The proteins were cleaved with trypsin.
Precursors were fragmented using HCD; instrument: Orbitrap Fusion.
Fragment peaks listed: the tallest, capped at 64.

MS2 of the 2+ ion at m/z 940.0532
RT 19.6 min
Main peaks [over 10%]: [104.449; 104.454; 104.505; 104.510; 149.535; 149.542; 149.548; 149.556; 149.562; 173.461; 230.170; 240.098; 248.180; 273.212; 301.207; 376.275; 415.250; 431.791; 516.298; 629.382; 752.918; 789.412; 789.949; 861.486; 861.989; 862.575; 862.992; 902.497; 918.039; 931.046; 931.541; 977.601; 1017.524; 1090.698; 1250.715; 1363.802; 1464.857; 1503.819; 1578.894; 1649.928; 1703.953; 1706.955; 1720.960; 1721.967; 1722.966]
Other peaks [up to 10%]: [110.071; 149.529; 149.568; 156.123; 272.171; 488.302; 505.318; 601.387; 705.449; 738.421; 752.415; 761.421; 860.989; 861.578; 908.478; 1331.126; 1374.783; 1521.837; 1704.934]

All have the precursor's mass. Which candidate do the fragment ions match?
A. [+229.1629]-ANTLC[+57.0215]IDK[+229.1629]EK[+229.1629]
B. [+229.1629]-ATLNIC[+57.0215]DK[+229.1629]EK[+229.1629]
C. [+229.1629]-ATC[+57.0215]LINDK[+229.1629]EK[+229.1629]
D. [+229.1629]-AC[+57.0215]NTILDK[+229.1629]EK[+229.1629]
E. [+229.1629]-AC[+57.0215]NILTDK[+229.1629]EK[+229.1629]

Option A: [+229.1629]-ANTLC[+57.0215]IDK[+229.1629]EK[+229.1629].

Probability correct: 99%
Ion assignments: 230.170 -> cleaved tag | 273.212 -> a_1 | 301.207 -> b_1 | 376.275 -> y_1 | 415.250 -> b_2 | 488.302 -> a_3 | 505.318 -> y_2 | 516.298 -> b_3 | 601.387 -> a_4 | 629.382 -> b_4 | 752.415 -> b_9(2+) | 752.918 -> b_9(2+) iso1 | 761.421 -> a_5 | 789.412 -> b_5 | 789.949 -> y_9(2+) | 862.575 -> y_3 | 902.497 -> b_6 | 931.046 -> precursor-18(2+) | 931.541 -> precursor-17(2+) | 977.601 -> y_4 | 1017.524 -> b_7 | 1250.715 -> y_6 | 1363.802 -> y_7 | 1374.783 -> b_8 | 1464.857 -> y_8 | 1503.819 -> b_9 | 1578.894 -> y_9